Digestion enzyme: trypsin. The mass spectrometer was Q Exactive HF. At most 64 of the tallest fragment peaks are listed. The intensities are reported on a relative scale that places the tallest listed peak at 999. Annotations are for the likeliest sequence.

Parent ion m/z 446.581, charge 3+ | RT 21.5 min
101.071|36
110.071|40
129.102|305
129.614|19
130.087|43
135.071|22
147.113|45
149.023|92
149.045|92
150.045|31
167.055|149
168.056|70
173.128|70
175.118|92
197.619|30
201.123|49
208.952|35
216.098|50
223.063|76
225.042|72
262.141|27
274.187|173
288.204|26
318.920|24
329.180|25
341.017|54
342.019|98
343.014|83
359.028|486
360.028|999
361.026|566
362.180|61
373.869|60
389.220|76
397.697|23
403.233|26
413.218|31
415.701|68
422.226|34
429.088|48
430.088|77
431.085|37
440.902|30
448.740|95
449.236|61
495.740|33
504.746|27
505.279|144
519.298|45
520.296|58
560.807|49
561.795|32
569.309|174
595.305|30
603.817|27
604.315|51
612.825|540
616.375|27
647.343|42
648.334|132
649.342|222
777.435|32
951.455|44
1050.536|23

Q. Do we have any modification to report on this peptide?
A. No reportable modification.

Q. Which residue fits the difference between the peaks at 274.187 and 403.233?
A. Delta = 129.046; match: glutamate (E) (residue mass 129.043).

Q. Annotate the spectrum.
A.
y1	175.118
y2	274.187
y3	403.233
y6^2	413.218
y7^2	448.740
y8^2	505.279
y9^2	569.309
y10^2	612.825
b2	201.123
b3	329.180
y10-H2O^2	603.817
y10-NH3^2	604.315
a2	173.128
parent-NH3^3	440.902
imm(Q)	101.071
imm(H)	110.071

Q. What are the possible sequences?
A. LSQLAHREEVR, probability 0.99

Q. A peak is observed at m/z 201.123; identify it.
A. m/z 201.123: b2, the first 2 residues (LS), charge 1+.

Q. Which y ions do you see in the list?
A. y1, y2, y3, y6, y7, y8, y9 and y10.

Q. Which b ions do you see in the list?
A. b2 and b3.

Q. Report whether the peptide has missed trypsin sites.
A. Missed after R7; count 1.